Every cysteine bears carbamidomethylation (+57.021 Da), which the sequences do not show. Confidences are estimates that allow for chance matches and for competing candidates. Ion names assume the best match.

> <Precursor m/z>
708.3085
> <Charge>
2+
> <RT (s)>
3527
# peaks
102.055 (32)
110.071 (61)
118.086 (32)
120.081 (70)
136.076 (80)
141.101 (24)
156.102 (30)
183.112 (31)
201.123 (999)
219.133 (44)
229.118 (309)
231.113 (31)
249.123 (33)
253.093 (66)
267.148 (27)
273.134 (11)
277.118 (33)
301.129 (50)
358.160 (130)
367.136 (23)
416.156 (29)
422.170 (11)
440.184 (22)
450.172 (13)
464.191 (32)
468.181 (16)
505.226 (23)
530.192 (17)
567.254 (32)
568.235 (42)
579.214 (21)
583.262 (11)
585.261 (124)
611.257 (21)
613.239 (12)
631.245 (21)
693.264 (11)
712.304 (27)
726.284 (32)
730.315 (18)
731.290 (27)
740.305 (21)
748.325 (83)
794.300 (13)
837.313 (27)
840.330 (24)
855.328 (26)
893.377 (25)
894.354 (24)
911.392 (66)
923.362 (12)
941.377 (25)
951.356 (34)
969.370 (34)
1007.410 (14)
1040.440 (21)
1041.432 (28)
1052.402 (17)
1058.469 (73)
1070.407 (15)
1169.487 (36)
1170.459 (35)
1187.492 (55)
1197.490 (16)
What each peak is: 201.123 a2 | 229.118 b2 | 358.160 b3 | 585.261 y5 | 748.325 y6 | 136.076 imm(Y) | 120.081 imm(F) | 911.392 y7 | 253.093 int. HD | 110.071 imm(H) | 1187.492 y9 | 301.129 int. YH | 219.133 y2 | 568.235 y5-NH3 | 1169.487 y9-H2O | 1170.459 y9-NH3 | 277.118 int. EF | 249.123 int. EF-CO | 567.254 y5-H2O | 118.086 y1 | 102.055 imm(E) | 464.191 int. YYH | 416.156 int. YHD | 1041.432 y8-NH3 | 731.290 y6-NH3 | 893.377 y7-H2O | 894.354 y7-NH3 | 367.136 int. HDN | 505.226 b4 | 440.184 int. EFY | 1040.440 y8-H2O | 579.214 int. YYHD | 611.257 int. FYYH | 730.315 y6-H2O | 1197.490 b9 | 468.181 int. HDNT | 273.134 int. YH-CO | 422.170 int. EFY-H2O
Interpretation: DIEFYYHDNTV - very high
Modified residues: none | Intensity explained: 82% | Bond coverage: 7 of 10 | Species: Sordaria macrospora | Observed mass: 1414.602 Da

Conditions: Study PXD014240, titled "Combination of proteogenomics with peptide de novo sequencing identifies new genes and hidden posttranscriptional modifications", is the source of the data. Source organism: Sordaria macrospora. Sample details: strain: R19027 (wild type); genotype: wild type; genome: PRJNA391581; material: mycelium; time: 7 days; medium: BMM liquid medium; method: trypsin digestion, pH 8. Cleavage enzyme: trypsin.